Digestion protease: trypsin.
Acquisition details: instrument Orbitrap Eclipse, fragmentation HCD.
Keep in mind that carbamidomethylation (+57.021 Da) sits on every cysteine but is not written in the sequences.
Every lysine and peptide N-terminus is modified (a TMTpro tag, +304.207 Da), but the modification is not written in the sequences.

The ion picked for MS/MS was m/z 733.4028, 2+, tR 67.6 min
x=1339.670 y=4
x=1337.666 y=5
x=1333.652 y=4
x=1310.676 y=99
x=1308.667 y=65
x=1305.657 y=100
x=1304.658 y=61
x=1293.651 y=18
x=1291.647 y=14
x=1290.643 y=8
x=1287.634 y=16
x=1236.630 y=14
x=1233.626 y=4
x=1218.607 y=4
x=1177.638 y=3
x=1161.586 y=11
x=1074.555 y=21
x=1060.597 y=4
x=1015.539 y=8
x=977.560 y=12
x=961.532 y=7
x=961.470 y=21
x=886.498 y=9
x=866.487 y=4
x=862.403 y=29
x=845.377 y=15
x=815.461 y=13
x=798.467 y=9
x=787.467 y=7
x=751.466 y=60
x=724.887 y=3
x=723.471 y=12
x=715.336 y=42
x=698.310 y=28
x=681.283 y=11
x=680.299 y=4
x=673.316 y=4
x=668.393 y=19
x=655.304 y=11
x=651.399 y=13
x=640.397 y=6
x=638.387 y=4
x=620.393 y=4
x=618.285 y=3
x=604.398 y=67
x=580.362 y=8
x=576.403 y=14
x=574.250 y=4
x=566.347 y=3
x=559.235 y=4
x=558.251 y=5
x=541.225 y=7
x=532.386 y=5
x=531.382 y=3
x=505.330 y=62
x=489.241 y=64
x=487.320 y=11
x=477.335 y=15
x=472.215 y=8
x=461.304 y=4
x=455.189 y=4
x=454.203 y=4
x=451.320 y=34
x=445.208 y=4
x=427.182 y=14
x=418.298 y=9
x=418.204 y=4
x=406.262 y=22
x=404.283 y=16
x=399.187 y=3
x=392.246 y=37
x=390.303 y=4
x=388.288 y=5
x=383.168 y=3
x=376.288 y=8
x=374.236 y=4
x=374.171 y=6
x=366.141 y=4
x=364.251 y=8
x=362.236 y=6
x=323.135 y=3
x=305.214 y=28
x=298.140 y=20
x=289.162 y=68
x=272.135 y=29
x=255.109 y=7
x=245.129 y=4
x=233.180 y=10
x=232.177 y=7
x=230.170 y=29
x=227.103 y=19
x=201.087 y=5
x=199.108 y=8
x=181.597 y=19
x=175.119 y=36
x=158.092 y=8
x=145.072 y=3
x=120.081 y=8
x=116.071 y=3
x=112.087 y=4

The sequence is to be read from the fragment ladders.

Precursor: m/z 733.4028; charge: 2+; neutral mass: 1464.791 Da.

y ions in order from the C-terminus, measured from water plus a proton (19.018):
y1 175.119: +156.101 = R
y2 289.162: +114.043 = N
y3 418.204: +129.042 = E
y4 489.241: +71.037 = A
y5 618.285: +129.044 = E
y6 715.336: +97.051 = P
y7 862.403: +147.067 = F
y8 961.470: +99.067 = V
y9 1074.555: +113.085 = L/I
Remaining mass between the last y ion and MH+: 391.24 = S with the terminal +304.21

From the N-terminus, the b series, with one proton (1.007) as its origin:
b1 392.246: +391.239 = S with the terminal +304.21
b2 505.330: +113.084 = L/I
b3 604.398: +99.068 = V
b4 751.466: +147.068 = F
b6 977.560: +226.094 = a gap, perhaps E + P
b8 1177.638: +200.078 = a gap, perhaps A + E
Step from the final b ion to the whole peptide (MH+ - H2O): 270.15 = a gap, perhaps N + R

SLVFPEAENR is the matched peptide, and its calculated mass is 1464.790 Da. Caveat: nothing in these steps tells L from I.

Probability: 0.99
Peak annotations:
112.09	imm. R-NH3
120.08	imm. F
158.09	y1-NH3
175.12	y1
199.11	int. PE-CO
201.09	int. EA
227.10	int. PE
245.13	int. FP
272.14	y2-NH3
289.16	y2
298.14	int. PEA
305.21	tag ion
364.25	a1
374.17	int. FPE
392.25	b1
418.20	y3
427.18	int. PEAE
445.21	int. FPEA
472.22	y4-NH3
477.34	a2
487.32	b2-H2O
489.24	y4
505.33	b2
541.23	int. PEAEN
576.40	a3
604.40	b3
618.29	y5
698.31	y6-NH3
715.34	y6
723.47	a4
724.89	precursor-NH3²⁺
751.47	b4
845.38	y7-NH3
862.40	y7
961.47	y8
977.56	b6
1074.56	y9
1177.64	b8